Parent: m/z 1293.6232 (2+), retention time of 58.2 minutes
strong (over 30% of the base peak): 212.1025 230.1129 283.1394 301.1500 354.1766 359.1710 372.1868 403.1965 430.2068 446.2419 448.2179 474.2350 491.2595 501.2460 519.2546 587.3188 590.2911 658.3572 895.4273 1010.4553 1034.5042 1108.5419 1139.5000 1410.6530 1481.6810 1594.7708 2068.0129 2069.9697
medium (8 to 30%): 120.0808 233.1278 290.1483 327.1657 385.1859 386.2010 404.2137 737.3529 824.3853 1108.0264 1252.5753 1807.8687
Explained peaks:
y3+ +EQK 404.21
y4+ +W 590.29
y5+ +F 737.35
y6+ +S 824.39
y7+ +A 895.43
y8+ +D 1010.46
y9+ +E 1139.50
y10+ +L 1252.58
y12+ +GT 1410.65
y13+ +A 1481.68
y14+ +L 1594.77
y17+ +GGV 1807.87
y19+ +PY 2068.01
y19++ 1034.50
y20++ +F 1108.03
b3+ +AAS 230.11
b4+ +A 301.15
b5+ +A 372.19
b6+ +F 519.25
y3-H2O+ 386.20
b3-H2O+ 212.10
b4-H2O+ 283.14
b5-H2O+ 354.18
b6-H2O+ 501.25
a6+ 491.26
AAF internal 290.15
PYGGV internal 474.24
PYGGVL internal 587.32
imm. F 120.08
Plausible peptides:
- AASAAFPYGGVLAGTLEDASFWEQK, probability 0.99
Calculated mass: 2585.2438 Da
Mass error: -4.6 ppm
Intensity explained: 75%
Backbone bonds with an ion: 16 of 24
Protein match: E3 ubiquitin-protein ligase RFWD3 (RFWD3, Q6PCD5)
Observed mass: 2585.232 Da
Order taken from the database: A1-S3, P7-Y8, G9-V11, G14-T15, E23-K25

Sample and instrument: Sampled organism(s): Homo sapiens. The digestion used trypsin. The method of fragmentation was HCD.